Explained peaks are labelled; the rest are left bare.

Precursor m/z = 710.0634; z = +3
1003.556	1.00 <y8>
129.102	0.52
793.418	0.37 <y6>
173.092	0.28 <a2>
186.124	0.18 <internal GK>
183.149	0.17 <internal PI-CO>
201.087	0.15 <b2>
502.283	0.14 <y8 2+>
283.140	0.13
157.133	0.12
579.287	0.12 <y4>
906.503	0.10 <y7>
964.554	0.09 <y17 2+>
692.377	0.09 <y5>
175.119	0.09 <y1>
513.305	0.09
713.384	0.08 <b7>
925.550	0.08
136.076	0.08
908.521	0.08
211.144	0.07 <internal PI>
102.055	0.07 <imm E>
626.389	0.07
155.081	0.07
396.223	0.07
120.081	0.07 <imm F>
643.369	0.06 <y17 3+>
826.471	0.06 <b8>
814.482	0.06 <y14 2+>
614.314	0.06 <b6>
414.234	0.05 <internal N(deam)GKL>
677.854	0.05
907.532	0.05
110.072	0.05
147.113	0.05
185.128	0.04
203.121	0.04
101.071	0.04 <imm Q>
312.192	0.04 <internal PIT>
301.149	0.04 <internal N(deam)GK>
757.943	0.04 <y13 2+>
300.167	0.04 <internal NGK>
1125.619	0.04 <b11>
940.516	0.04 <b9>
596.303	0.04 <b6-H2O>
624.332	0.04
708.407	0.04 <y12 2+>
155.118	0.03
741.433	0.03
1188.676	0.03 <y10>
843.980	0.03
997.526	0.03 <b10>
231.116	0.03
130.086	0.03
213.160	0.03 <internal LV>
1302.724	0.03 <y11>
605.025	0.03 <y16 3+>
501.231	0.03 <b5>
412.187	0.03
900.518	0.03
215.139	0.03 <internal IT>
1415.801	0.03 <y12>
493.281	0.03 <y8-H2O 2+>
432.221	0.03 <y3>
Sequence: AEN(deam)GKLVINGKPITIFQER
Estimated confidence: 0.75

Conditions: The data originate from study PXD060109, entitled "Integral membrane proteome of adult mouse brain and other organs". This sample is of Mus musculus origin. Recorded for this sample: genotype: wild type; material: skeletal muscle; extract: integral membrane fraction (carbonate-extracted); time: adult. Protease used: trypsin.